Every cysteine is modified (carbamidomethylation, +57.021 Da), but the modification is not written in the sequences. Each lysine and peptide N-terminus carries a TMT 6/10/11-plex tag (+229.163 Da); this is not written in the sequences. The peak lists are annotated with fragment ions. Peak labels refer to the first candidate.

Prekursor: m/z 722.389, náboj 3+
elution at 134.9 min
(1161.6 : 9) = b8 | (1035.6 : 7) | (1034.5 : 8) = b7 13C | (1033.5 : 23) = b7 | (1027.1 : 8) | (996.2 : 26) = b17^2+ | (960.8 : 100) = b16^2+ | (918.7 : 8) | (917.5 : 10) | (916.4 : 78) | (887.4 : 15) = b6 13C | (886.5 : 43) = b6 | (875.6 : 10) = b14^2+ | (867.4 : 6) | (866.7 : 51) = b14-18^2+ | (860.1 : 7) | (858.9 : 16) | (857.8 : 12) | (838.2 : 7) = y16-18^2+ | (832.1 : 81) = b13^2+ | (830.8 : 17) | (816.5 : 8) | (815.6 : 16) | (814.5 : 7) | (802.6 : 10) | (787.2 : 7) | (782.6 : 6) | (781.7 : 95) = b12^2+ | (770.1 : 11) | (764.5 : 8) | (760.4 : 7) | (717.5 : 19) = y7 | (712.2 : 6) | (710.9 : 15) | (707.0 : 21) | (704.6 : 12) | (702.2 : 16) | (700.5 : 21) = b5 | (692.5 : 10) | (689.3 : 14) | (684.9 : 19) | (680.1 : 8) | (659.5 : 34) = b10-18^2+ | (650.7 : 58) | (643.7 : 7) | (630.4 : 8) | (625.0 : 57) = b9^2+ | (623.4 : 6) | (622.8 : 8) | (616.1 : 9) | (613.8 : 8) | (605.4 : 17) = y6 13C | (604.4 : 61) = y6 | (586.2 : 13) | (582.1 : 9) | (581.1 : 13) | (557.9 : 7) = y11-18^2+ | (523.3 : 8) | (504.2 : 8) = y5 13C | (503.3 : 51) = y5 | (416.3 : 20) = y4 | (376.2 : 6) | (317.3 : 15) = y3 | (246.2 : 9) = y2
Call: DQLGGWFQSSLLTSVAAR (confident)
Modified residues: only the fixed ones | Chemical formula: C94[13C]4H154N25[15N]O29 | Theoretical neutral mass: 2164.1480 Da | Share of listed intensity explained: 60% | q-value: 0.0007 | From protein: Isoleucine--tRNA ligase, mitochondrial (IARS2, Q9NSE4) | Position in protein: 626-643 | Species: Homo sapiens | Order taken from the database: D1-G5, S10-L11

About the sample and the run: Biological source: Homo sapiens. Conditions of this sample: fraction: 2. Proteins were subjected to digestion with trypsin. These are CID spectra acquired on Orbitrap Fusion Lumos. Fragment m/z values are accurate only to about 0.5.